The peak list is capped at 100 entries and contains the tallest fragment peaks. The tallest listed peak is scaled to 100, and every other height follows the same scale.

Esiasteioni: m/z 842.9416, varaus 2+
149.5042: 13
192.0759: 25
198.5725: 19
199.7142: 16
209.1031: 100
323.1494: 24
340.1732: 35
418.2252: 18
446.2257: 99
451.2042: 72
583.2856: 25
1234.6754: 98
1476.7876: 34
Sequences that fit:
1) AHGGQPVTAIAVHPSDK (prob. 90%)
Mass error: -0.4 ppm
Explained intensity: 78%
Bond coverage: 5 of 16
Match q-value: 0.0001
Residues whose order the peaks leave open: A1-H2, P6-V12, P14-K17
Fragment assignments: 209.1031 b_2 | 446.2257 y_4 | 1234.6754 y_12 | 451.2042 b_5 | 1476.7876 y_15 | 583.2856 y_5 | 323.1494 b_4

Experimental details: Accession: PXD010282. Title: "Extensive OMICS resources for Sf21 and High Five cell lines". The study covers Spodoptera frugiperda and Trichoplusia ni. Enzymatic digestion was performed using trypsin. Processing: isotope clusters collapsed and converted to charge 1; other peaks left as measured.